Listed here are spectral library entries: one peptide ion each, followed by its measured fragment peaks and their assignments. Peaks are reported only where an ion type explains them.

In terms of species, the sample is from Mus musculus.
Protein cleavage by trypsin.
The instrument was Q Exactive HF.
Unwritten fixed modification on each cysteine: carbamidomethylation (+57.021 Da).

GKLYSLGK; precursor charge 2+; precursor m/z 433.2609
(86.097,49) [imm L/I]
(129.102,100) [y1-H2O]
(136.076,23) [imm Y]
(186.122,23) [b2]
(204.134,22) [y2]
(258.145,5) [int. SLG]
(281.197,7) [b3-H2O]
(317.219,8) [y3]
(346.175,7) [int. LYS-H2O]
(364.187,6) [int. LYS]
(404.251,10) [y4]
(567.312,5) [y5]
Confidence: near certain